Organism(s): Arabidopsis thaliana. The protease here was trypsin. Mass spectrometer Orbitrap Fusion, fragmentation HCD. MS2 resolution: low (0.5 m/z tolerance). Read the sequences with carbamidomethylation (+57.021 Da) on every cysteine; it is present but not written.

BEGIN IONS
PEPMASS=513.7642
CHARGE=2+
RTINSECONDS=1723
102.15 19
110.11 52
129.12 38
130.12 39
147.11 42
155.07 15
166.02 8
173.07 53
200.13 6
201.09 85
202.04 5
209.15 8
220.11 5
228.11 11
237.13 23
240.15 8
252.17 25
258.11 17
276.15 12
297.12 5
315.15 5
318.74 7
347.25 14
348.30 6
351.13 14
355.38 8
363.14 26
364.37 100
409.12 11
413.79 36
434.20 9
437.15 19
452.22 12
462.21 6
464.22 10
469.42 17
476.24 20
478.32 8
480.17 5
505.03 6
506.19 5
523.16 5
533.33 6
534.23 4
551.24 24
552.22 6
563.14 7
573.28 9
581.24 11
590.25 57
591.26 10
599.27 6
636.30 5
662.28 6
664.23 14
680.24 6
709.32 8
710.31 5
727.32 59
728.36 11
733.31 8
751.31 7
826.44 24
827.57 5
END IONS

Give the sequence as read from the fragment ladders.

Neutral mass 1025.514 Da (precursor m/z 513.7642, 2+).

The y-ion series, read from the C-terminus, with a start of 19.018 (water plus a proton):
y1 147.11: +128.09 = K/Q
y2 276.15: +129.04 = E
y3 363.14: +86.99 = S
y4 476.24: +113.10 = L/I
y5 590.25: +114.01 = N
y6 727.32: +137.07 = H
y7 826.44: +99.12 = V
Mass difference, last y ion to MH+: 200.08 = a mass that would fit A + E, or L/I + S, or T + V

b series | from N-terminus | start H+ (1.007):
b2 201.09: +200.08 = a mass that would fit A + E, or L/I + S, or T + V
b4 437.15: +236.06 = a mass that would fit H + V
b5 551.24: +114.09 = N
b6 664.23: +112.99 = L/I
b7 751.31: +87.08 = S
Gap between the last b ion and the whole peptide (MH+, less water): 257.20 = a mass that would fit A + W, or C(+57.02) + P, or E + K/Q, or R + T

That gives [200.08]VHNLSE(K/Q); these steps do not settle the rest. Read L as L or I.

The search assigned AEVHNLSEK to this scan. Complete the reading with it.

AE weighs 200.080, for the gap of 200.08.
Calculated mass 1025.514 Da; observed 1025.514 Da.

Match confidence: 99%
Ions assigned:
* 364.37 = y6(2+)
* 201.09 = b2
* 727.32 = y6
* 590.25 = y5
* 173.07 = a2
* 110.11 = imm H
* 147.11 = y1
* 129.12 = y1-18
* 413.79 = y7(2+)
* 363.14 = y3
* 551.24 = b5
* 826.44 = y7
* 476.24 = y4
* 437.15 = b4
* 258.11 = y2-18
* 664.23 = b6
* 276.15 = y2
* 728.36 = y6 M+1
* 591.26 = y5 M+1
* 573.28 = y5-17
* 709.32 = y6-18
* 478.32 = y8(2+)
* 733.31 = b7-18
* 751.31 = b7
* 552.22 = b5 M+1
* 533.33 = b5-18
* 827.57 = y7 M+1
* 636.30 = a6